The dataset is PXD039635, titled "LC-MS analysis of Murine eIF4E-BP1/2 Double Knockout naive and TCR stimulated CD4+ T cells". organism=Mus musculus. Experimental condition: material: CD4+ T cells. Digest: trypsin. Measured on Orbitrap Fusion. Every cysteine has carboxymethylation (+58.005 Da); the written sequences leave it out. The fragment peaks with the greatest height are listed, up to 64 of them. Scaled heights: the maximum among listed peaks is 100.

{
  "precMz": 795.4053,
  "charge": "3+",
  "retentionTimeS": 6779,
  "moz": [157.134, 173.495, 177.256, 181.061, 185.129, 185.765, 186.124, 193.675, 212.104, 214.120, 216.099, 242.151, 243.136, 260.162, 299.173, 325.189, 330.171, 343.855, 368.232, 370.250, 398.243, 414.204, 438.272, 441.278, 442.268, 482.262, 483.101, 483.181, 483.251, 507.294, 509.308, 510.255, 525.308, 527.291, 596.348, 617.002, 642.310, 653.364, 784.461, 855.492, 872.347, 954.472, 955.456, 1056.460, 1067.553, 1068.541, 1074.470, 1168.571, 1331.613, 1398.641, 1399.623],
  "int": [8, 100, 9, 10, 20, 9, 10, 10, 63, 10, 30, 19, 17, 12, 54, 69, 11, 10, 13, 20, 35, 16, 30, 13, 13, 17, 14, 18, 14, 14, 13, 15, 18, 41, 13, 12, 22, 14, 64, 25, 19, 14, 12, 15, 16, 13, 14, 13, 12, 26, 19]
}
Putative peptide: ALNVEPDGTGLTCSLAPNILSQL
Confidence: 0.90
Modifications: only the fixed ones; Explained intensity: 55%; Cleavages seen: 10 of 22; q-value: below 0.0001; Protein match: Peroxiredoxin-5, mitochondrial (Prdx5, P99029)
Fragment matches:
| m/z | ion |
|---|---|
| 157.134 | a2 |
| 185.129 | b2 |
| 216.099 | internal-GTG |
| 242.151 | y2-H2O |
| 243.136 | y2-NH3 |
| 260.162 | y2 |
| 299.173 | b3 |
| 325.189 | internal-PNI |
| 330.171 | y3-NH3 |
| 370.250 | a4 |
| 398.243 | b4 |
| 438.272 | internal-PNIL |
| 442.268 | y4-H2O |
| 510.255 | b5-NH3 |
| 525.308 | internal-PNILS |
| 527.291 | b5 |
| 653.364 | internal-PNILSQ |
| 784.461 | y7 |
| 855.492 | y8 |
| 954.472 | b10 |
| 1067.553 | b11 |
| 1168.571 | b12 |
| 1398.641 | b14-H2O |
| 1399.623 | b14-NH3 |